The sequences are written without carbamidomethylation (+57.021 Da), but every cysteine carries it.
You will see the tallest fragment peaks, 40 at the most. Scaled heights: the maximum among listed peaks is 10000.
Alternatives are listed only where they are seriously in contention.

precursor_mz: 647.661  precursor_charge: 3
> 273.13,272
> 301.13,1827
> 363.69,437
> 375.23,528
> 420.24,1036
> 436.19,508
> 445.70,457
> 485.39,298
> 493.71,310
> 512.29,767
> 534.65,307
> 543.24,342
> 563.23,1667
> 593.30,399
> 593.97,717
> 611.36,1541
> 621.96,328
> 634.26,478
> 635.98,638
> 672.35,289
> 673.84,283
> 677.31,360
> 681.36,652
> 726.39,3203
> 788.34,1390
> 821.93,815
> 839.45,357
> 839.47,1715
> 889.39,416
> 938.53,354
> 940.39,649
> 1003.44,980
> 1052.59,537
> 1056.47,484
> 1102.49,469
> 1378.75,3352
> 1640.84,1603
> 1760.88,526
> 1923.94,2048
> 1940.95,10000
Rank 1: YHFDPQTNVIDVHISR, 0.99
Formula: C87H129N25O26
Calculated mass: 1939.9541 Da
Matched intensity: 80%
Backbone bonds with an ion: 11 of 15
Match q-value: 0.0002
From protein: Two-component response regulator (CCNA_02845, A0A0H3CD88)
Measured neutral mass: 1939.961 Da
Termini: one end was not made by the enzyme
Stretches of unproven order: F3-D4, P5-Q6, I14-R16
What each peak is: 273.13 = a2 | 301.13 = b2 | 363.69 = y6²⁺ | 375.23 = y3 | 420.24 = y7²⁺ | 436.19 = b7-H2O²⁺ | 493.71 = b8-NH3²⁺ | 512.29 = y4 | 543.24 = b9-NH3²⁺ | 563.23 = b4 | 593.30 = y15³⁺ | 611.36 = y5 | 681.36 = y12-NH3²⁺ | 726.39 = y6 | 788.34 = b6 | 839.47 = y7 | 889.39 = b7 | 938.53 = y8 | 1003.44 = b8 | 1052.59 = y9 | 1102.49 = b9 | 1378.75 = y12 | 1640.84 = y14 | 1760.88 = y15-NH3 | 1940.95 = precursor

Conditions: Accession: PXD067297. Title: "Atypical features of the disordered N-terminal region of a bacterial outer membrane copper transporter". organism=Caulobacter vibrioides NA1000. Sample conditions: strain: NA1000; medium: PYE. Peptides were generated by digestion with trypsin. The instrument used was timsTOF Pro.